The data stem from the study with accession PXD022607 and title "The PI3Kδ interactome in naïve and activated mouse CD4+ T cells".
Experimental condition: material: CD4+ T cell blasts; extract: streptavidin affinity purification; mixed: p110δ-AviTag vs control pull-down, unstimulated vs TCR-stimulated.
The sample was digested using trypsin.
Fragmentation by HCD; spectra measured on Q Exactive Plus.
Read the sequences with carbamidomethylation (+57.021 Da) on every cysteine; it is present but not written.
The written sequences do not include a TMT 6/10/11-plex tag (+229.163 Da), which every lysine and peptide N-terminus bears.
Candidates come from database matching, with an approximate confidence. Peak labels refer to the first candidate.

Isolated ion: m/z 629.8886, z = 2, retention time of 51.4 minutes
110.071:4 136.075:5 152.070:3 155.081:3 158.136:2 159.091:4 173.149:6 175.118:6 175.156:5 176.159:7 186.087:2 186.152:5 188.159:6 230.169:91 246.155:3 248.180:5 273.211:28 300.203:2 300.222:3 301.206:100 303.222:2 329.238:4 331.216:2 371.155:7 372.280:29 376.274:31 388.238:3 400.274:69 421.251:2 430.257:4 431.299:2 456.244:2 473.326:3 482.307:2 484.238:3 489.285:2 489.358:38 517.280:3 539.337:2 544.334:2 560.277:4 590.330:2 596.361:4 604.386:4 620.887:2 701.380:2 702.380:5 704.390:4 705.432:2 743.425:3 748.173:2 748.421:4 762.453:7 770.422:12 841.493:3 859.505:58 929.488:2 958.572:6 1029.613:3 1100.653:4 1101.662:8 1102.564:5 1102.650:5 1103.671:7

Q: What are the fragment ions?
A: 155.081 int. PG, 230.169 tag ion, 273.211 a1, 301.206 b1, 371.155 int. PGTD, 372.280 a2, 376.274 y1, 400.274 b2, 421.251 y6-H2O++, 430.257 y6++, 484.238 int. PGTDL, 489.358 y2, 604.386 y3, 620.887 precursor-H2O++, 705.432 y4, 762.453 y5, 770.422 b6, 841.493 y6-H2O, 859.505 y6, 958.572 y7

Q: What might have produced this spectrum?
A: AVPGTDLK - 0.99

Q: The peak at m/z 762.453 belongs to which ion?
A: That's y5 at m/z 762.453, in other words the last 5 residues (GTDLK), charge 1+.